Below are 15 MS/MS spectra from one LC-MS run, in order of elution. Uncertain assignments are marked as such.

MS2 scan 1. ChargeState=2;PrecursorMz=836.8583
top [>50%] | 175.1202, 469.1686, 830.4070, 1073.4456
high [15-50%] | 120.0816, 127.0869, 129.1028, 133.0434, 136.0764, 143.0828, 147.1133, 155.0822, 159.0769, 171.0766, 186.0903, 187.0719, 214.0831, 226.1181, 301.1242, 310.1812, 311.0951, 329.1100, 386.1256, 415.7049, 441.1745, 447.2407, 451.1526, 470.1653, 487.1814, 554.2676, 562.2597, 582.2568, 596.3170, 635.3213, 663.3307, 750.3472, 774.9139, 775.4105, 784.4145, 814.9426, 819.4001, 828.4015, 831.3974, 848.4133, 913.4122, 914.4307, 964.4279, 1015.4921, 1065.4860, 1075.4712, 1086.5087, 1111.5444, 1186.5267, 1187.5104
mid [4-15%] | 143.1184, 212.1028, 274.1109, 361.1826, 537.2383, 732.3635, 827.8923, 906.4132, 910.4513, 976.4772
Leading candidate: (+27.99)-NADGTIC(+57.02)YDSTHYK
ID confidence: probable, 85%
Could also be: another sequence or form - unlikely, 15%
Elemental formula: C70H101N19O27S
Calculated mass: 1671.6835 Da
Mass error: +11.1 ppm
Cleavages seen: 11 of 13
Taxon: Homo sapiens
Peak identities: {"y8": 1073.4456, "b5-H2O": 469.1686, "y7": 913.4122, "b2": 214.0831, "y9": 1186.5267, "b3": 329.1100, "immonium Y": 136.0764, "y5": 635.3213, "y1-H2O": 129.1028, "b5": 487.1814, "y6": 750.3472, "b4": 386.1256, "y3": 447.2407, "a2": 186.0903, "b6-H2O": 582.2568, "DSTH internal": 441.1745, "y1": 147.1133, "y2": 310.1812, "immonium C(cam)": 133.0434, "b3-H2O": 311.0951}

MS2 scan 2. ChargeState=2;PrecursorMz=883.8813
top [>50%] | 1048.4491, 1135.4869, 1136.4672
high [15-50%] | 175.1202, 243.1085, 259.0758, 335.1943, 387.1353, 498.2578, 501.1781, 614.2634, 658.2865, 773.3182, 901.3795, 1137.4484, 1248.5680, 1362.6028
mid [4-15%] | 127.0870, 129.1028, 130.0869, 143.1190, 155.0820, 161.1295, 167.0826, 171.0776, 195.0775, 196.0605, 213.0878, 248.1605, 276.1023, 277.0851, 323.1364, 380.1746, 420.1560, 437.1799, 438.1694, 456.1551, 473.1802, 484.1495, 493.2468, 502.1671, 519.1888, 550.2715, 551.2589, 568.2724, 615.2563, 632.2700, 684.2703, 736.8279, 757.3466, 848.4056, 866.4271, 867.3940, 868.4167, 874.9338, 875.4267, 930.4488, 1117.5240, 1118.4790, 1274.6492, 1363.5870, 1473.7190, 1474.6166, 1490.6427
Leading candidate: EM(+15.99)QNLSFQDC(+71.04)YSSK
ID confidence: likely, 70%
Could also be: another sequence or form - unlikely, 30%
Peak identities: {"y9": 1135.4869, "y8": 1048.4491, "y5": 658.2865, "y6": 773.3182, "y7": 901.3795, "b4-H2O": 501.1781, "y10": 1248.5680, "b2-H2O": 259.0758, "b5-H2O": 614.2634, "QN internal": 243.1085, "y11": 1362.6028, "b3-H2O": 387.1353, "b2": 277.0851, "b4-NH3": 502.1671, "b5-NH3": 615.2563, "y12": 1490.6427, "b2-CH4SO": 213.0878, "y1-H2O": 129.1028, "b5": 632.2700, "M(+15.99)Q internal": 276.1023, "b4": 519.1888, "y12-H2O^2": 736.8279, "y1-NH3": 130.0869, "b5-CH4SO": 568.2724}

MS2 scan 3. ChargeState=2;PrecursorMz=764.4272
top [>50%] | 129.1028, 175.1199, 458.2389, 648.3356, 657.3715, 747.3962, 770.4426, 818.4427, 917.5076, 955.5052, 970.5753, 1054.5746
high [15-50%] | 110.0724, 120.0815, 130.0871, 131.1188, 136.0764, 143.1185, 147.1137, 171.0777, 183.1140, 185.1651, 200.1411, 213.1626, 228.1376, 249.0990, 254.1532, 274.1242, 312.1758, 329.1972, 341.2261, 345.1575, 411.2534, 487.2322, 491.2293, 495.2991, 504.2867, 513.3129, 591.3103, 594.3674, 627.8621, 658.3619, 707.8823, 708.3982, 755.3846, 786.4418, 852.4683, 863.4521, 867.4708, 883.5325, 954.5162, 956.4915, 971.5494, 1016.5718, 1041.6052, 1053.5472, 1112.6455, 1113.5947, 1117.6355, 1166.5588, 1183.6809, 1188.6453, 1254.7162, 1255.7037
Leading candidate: LC(+57.02)AAAASILGK(+14.02)PADR
ID confidence: probable, 85%
Could also be: another sequence or form - unlikely, 15%
Elemental formula: C65H114N20O20S
Calculated mass: 1526.8239 Da
Mass error: +10.4 ppm
Cleavages seen: 11 of 14
Peak identities: {"y1": 175.1199, "y4": 458.2389, "y7": 770.4426, "y9": 970.5753, "y6": 657.3715, "y10": 1041.6052, "b3": 345.1575, "b2": 274.1242, "y11": 1112.6455, "y13": 1254.7162, "y14^2": 707.8823, "y12": 1183.6809, "y13^2": 627.8621, "y8": 883.5325, "b5": 487.2322}

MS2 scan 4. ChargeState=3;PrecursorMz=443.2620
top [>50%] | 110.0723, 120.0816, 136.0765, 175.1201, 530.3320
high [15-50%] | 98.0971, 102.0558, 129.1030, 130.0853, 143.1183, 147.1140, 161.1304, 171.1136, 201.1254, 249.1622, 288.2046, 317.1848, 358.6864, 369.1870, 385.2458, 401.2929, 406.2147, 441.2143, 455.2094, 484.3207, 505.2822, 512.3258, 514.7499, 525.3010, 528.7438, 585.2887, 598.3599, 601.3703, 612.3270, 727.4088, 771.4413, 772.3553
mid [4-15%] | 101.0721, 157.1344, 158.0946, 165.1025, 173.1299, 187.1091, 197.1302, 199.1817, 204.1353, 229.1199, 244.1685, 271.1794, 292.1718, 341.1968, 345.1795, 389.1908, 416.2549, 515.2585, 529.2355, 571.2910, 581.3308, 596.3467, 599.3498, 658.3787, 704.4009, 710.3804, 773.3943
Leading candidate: KLE(+14.02)VNEAELLR
ID confidence: possible, 55%
Could also be: K(+14.02)LEVNEAELLR - unlikely, 30%; another sequence or form - unlikely, 15%
Taxon: Homo sapiens
Peak identities (top candidate): {"y4": 530.3320, "y1": 175.1201, "immonium E": 102.0558, "y3": 401.2929, "b6": 727.4088, "b3": 385.2458, "b5": 598.3599, "y5": 601.3703, "y2": 288.2046, "b4": 484.3207, "y4-H2O": 512.3258, "y1-NH3": 158.0946, "b5-NH3": 581.3308, "y2-NH3": 271.1794, "b6-NH3": 710.3804}

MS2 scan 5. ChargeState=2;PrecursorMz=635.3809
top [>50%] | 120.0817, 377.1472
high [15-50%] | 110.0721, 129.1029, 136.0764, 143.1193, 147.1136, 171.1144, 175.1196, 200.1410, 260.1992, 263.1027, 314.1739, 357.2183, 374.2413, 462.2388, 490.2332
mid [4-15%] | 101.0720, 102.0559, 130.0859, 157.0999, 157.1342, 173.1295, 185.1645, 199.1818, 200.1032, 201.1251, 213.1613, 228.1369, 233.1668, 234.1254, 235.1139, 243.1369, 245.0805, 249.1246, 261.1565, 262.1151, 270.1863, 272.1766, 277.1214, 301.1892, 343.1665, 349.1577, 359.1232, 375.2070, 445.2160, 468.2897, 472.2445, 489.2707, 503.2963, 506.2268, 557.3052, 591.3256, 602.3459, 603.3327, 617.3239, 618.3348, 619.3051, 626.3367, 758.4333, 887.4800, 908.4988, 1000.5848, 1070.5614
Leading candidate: GIVLEK(+27.99)VGVEAK
ID confidence: probable, 90%
Elemental formula: C57H100N14O18
Calculated mass: 1268.7340 Da
Mass error: +10.4 ppm
Cleavages seen: 6 of 11
Taxon: Homo sapiens
Peak identities: {"y1-H2O": 129.1029, "y1": 147.1136, "a2": 143.1193, "b2": 171.1144, "y2-H2O": 200.1410, "immonium E": 102.0559, "y1-NH3": 130.0859, "y2-NH3": 201.1251, "b3": 270.1863, "y8": 887.4800, "y9": 1000.5848, "y7": 758.4333, "y6": 602.3459}

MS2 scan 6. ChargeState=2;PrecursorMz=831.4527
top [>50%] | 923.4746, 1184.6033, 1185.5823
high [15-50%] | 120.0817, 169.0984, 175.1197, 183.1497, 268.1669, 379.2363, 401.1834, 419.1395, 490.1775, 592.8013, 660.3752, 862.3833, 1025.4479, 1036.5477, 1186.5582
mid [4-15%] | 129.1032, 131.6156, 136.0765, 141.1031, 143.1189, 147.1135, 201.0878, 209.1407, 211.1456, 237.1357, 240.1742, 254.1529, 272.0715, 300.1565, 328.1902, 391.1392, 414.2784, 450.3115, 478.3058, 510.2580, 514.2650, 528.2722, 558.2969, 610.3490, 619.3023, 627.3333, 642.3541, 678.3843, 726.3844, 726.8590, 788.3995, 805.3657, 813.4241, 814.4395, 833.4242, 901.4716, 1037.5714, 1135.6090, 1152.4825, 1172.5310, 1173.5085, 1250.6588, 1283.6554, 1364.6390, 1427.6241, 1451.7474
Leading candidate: PLPAVPGELTEATPNR
ID confidence: likely, 80%
Could also be: another sequence or form - unlikely, 20%
Peak identities: {"y11": 1184.6033, "PAV internal": 268.1669, "b4": 379.2363, "y1": 175.1197, "a2": 183.1497, "y11^2": 592.8013, "y14": 1451.7474, "b5": 478.3058, "b2": 211.1456, "GEL internal": 300.1565, "y14^2": 726.3844, "a5": 450.3115, "y7": 788.3995, "VPG internal": 254.1529, "y8": 901.4716, "y12": 1283.6554, "y5": 558.2969}

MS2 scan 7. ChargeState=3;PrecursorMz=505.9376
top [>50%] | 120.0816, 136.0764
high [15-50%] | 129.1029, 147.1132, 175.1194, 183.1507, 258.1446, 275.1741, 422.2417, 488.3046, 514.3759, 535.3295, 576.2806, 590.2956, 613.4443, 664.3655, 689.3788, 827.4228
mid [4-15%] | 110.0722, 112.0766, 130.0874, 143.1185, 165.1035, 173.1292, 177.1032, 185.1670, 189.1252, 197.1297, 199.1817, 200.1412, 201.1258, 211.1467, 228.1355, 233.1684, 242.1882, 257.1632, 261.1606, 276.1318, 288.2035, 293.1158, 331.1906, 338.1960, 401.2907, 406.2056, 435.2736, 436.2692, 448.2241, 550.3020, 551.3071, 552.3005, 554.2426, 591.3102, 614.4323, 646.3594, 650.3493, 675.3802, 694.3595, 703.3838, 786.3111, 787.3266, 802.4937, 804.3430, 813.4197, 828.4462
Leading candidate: GFKDQIYEIFQK
ID confidence: probable, 90%
Elemental formula: C72H106N16O20
Calculated mass: 1514.7769 Da
Mass error: +9.3 ppm
Cleavages seen: 8 of 11
Peak identities: {"immonium Y": 136.0764, "immonium F": 120.0816, "y1-H2O": 129.1029, "y3": 422.2417, "b5": 576.2806, "y2-NH3": 258.1446, "y1": 147.1132, "y4": 535.3295, "y2": 275.1741, "y5": 664.3655, "y6": 827.4228, "y1-NH3": 130.0874, "a2": 177.1032, "y2-H2O": 257.1632, "y5-H2O": 646.3594, "b4": 448.2241}

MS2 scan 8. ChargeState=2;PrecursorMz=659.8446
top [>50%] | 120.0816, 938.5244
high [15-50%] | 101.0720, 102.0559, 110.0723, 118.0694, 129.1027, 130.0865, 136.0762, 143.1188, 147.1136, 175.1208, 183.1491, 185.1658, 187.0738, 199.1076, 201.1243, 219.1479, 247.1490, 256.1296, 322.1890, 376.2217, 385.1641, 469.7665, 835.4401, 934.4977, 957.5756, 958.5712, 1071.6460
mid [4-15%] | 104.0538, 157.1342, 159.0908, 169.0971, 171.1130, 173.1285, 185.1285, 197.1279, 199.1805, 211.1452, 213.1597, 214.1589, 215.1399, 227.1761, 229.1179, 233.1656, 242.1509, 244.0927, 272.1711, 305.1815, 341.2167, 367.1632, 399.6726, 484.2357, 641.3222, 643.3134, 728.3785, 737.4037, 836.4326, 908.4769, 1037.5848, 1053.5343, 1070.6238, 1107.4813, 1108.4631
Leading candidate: (+27.99)-LGGEVSC(+57.02)LVAGTK
ID confidence: likely, 80%
Could also be: another sequence or form - unlikely, 20%
Peak identities: {"y1": 147.1136, "y8": 835.4401, "y1-H2O": 129.1027, "b3": 256.1296, "y1-NH3": 130.0865, "b4": 385.1641, "y9": 934.4977, "b2": 199.1076, "y4": 376.2217, "immonium E": 102.0559, "b4-H2O": 367.1632, "b5": 484.2357, "a2": 171.1130, "y3": 305.1815}

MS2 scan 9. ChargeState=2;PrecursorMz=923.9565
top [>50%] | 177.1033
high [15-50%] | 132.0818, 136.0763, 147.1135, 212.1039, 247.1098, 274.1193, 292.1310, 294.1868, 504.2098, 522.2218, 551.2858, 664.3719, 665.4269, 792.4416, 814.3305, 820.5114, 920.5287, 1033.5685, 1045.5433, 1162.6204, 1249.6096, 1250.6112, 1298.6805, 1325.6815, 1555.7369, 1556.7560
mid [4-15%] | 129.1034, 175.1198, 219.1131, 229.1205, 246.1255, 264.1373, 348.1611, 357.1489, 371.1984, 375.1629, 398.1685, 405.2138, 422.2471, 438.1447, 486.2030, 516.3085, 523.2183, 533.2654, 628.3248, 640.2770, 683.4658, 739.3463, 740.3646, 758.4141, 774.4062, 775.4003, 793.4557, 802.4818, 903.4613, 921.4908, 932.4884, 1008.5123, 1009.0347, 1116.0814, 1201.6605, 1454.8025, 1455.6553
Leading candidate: (+57.02)-FSTEYELQQLEQFK
ID confidence: likely, 75%
Could also be: another sequence or form - unlikely, 25%
Peak identities: {"a1": 177.1033, "y8": 1033.5685, "y10": 1325.6815, "y9": 1162.6204, "y4": 551.2858, "b2": 292.1310, "y5": 664.3719, "b4": 522.2218, "b4-H2O": 504.2098, "y1": 147.1135, "b2-H2O": 274.1193, "y2": 294.1868, "immonium Y": 136.0763, "b6": 814.3305, "y6-NH3": 775.4003, "y7-NH3": 903.4613, "y1-H2O": 129.1034, "y3": 422.2471, "a2": 264.1373, "y3-NH3": 405.2138}

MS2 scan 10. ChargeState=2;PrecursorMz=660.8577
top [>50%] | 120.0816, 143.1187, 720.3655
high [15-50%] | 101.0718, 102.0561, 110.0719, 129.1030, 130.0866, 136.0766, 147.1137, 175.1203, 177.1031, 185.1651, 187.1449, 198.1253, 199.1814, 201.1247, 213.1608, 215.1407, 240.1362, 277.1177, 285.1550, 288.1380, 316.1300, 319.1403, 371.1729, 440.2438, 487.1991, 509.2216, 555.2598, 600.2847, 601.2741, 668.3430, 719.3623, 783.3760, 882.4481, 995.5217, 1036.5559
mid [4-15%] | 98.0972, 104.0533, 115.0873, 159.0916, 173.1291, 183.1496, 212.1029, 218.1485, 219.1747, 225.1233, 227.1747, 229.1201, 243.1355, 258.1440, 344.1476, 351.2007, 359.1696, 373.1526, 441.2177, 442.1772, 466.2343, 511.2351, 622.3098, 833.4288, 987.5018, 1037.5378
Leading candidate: (+57.02)-LNPNFLVDFGK
ID confidence: possible, 40%
Could also be: another sequence or form - possible, 60%
Peak identities: {"immonium F": 120.0816, "a1": 143.1187, "y1-H2O": 129.1030, "y1": 147.1137, "y9": 1036.5559, "y1-NH3": 130.0866, "b2": 285.1550, "y3": 351.2007, "y4": 466.2343}

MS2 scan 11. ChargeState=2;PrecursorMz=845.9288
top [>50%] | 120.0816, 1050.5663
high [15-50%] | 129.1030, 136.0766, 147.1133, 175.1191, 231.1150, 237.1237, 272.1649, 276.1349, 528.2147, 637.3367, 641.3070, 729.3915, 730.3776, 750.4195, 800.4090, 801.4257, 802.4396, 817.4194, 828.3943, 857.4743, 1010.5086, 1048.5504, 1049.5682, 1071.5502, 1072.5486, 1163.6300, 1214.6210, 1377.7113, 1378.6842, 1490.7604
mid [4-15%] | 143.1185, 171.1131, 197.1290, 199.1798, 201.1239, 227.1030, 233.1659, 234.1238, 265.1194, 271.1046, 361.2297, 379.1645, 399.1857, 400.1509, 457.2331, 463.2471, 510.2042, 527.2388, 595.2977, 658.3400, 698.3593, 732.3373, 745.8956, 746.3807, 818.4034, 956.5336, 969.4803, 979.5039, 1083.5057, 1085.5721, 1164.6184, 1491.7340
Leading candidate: (+27.99)-NQEQLAAELAEFTAK
ID confidence: probable, 90%
Elemental formula: C73H115N19O27
Calculated mass: 1689.8210 Da
Mass error: +13.0 ppm
Cleavages seen: 7 of 14
Taxon: Homo sapiens
Peak identities: {"immonium F": 120.0816, "y10": 1050.5663, "y1-H2O": 129.1030, "y12-H2O^2": 637.3367, "b4": 528.2147, "y11": 1163.6300, "y1": 147.1133, "y5": 595.2977, "y9": 979.5039, "b4-H2O": 510.2042, "b2": 271.1046, "y2-NH3": 201.1239, "b3": 400.1509}

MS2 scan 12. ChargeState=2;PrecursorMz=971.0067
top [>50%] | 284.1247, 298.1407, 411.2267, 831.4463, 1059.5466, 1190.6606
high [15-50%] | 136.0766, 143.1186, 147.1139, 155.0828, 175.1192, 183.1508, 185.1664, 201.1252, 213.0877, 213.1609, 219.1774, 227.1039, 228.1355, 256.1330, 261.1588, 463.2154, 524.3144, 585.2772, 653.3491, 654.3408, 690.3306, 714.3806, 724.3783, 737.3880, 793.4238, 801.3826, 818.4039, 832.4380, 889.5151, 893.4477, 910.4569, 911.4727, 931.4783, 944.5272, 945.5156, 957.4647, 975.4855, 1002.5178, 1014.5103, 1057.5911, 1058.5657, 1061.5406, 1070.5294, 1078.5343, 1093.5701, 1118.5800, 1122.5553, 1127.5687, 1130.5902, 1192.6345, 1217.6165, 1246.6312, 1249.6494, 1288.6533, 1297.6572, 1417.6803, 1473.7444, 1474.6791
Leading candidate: (+27.99)-TPAILEASAGAIQNLC(+57.02)AGR
ID confidence: probable, 90%
Elemental formula: C81H137N25O28S
Calculated mass: 1939.9786 Da
Mass error: +10.4 ppm
Cleavages seen: 14 of 18
Taxon: Homo sapiens
Peak identities: {"b4": 411.2267, "b3": 298.1407, "y10": 1059.5466, "b5": 524.3144, "y12": 1217.6165, "y1": 175.1192, "b6": 653.3491, "y13": 1288.6533, "y7": 818.4039, "y11": 1130.5902, "y8": 931.4783, "b2": 227.1039, "y4": 463.2154, "b7": 724.3783, "b8-H2O": 793.4238, "y14": 1417.6803, "y7-NH3": 801.3826, "y9": 1002.5178, "y6": 690.3306}

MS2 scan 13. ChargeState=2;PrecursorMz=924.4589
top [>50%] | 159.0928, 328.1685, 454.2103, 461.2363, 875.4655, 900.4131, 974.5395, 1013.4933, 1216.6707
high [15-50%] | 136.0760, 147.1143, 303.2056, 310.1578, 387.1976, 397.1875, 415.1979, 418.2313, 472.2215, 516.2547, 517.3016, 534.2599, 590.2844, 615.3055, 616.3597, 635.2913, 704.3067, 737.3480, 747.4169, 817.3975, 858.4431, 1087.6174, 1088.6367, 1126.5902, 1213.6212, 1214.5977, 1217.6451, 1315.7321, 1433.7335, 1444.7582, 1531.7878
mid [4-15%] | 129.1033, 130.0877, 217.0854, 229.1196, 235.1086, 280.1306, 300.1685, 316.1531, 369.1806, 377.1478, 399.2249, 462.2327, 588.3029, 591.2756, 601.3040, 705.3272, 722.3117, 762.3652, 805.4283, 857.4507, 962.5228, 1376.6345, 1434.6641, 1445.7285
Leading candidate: (+27.99)-LWSGYSLLYFEGQEK
ID confidence: probable, 90%
Elemental formula: C88H122N18O26
Calculated mass: 1846.8778 Da
Mass error: +13.8 ppm
Cleavages seen: 11 of 14
Taxon: Homo sapiens
Peak identities: {"b4-H2O": 454.2103, "y7": 900.4131, "immonium W": 159.0928, "b2": 328.1685, "y4": 461.2363, "y8": 1013.4933, "y10": 1213.6212, "y6": 737.3480, "b4": 472.2215, "b6-H2O": 704.3067, "b3-H2O": 397.1875, "y5": 590.2844, "a3": 387.1976, "y9": 1126.5902, "y1": 147.1143, "b7-H2O": 817.3975, "b3": 415.1979, "immonium Y": 136.0760, "b2-H2O": 310.1578, "b5": 635.2913, "a2": 300.1685, "y1-H2O": 129.1033, "b6": 722.3117, "y1-NH3": 130.0877}

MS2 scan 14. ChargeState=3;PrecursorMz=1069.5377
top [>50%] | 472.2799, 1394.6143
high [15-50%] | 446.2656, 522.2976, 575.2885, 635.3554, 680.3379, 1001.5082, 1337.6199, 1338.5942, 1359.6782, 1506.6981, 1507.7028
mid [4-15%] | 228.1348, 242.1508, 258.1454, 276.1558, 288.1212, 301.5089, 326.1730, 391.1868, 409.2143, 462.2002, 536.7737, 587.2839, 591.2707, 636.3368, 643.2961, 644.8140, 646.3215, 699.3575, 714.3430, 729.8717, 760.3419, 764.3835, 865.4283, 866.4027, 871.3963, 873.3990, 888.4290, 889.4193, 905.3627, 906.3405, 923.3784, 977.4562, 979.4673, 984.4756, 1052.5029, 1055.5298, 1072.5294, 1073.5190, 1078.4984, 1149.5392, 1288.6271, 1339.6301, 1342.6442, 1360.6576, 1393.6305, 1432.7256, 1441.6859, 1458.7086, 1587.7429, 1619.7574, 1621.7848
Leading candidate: AFAGDIANQLATDAVQILGGN(-17.03)GFNTEYPVEK
ID confidence: likely, 65%
Could also be: AFAGDIANQLATDAVQILGGNGFN(-17.03)TEYPVEK - unlikely, 5%; another sequence or form - unlikely, 30%
Peak identities (top candidate): {"y4": 472.2799, "y13": 1394.6143, "y14": 1507.7028, "y12": 1337.6199, "b14": 1359.6782, "b10": 1001.5082, "b6": 575.2885, "b11": 1072.5294, "b13": 1288.6271, "b9": 888.4290, "y2": 276.1558, "b15": 1458.7086, "b7": 646.3215, "y2-H2O": 258.1454, "y6": 764.3835, "PVE internal": 326.1730, "b14-NH3": 1342.6442, "VQ internal": 228.1348, "y7": 865.4283, "b15-NH3": 1441.6859, "ATD internal": 288.1212, "b11-NH3": 1055.5298, "b5": 462.2002, "b10-NH3": 984.4756, "QL internal": 242.1508, "b9-NH3": 871.3963, "y16-NH3^2": 866.4027, "y8": 979.4673}

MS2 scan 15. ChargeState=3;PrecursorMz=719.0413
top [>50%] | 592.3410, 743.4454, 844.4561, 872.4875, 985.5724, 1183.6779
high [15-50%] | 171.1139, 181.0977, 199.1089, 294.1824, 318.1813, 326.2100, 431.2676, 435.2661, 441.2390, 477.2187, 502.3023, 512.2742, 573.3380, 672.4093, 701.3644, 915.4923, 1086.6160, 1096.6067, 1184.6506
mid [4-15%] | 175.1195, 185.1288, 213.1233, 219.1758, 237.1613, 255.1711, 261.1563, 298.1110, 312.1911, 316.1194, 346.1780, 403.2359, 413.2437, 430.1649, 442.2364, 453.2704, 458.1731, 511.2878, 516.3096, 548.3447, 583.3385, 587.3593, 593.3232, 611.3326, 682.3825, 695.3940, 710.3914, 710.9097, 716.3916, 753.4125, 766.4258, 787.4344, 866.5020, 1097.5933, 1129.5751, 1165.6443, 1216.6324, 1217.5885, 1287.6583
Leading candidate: (+27.99)-ALINADELASDVAGAEALLDR
ID confidence: probable, 85%
Could also be: another sequence or form - unlikely, 15%
Elemental formula: C91H151N25O35
Calculated mass: 2154.0804 Da
Mass error: +10.0 ppm
Cleavages seen: 14 of 20
Taxon: Homo sapiens
Peak identities: {"y8": 844.4561, "y9": 915.4923, "y5^2": 294.1824, "b3": 326.2100, "y6": 716.3916, "y12": 1216.6324, "y5": 587.3593, "y13": 1287.6583, "y1": 175.1195, "y7": 787.4344, "y3": 403.2359, "b5": 511.2878, "y4": 516.3096, "a2": 185.1288, "y11": 1129.5751, "b2": 213.1233}

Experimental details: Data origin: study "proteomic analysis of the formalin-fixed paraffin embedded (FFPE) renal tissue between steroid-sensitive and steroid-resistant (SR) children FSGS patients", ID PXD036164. Taxonomy: Homo sapiens. Pediatric focal segmental glomerulosclerosis patients were compared by steroid response to find proteins and pathways linked to steroid resistance. Formalin-fixed paraffin-embedded renal biopsies from steroid-sensitive and steroid-resistant patients were profiled by label-free LC-MS/MS proteomics. Conditions of this sample: material: kidney biopsy, formalin-fixed paraffin-embedded; clinical group: focal segmental glomerulosclerosis (children). The digestion used trypsin. Data were collected with HCD fragmentation on Q Exactive HF.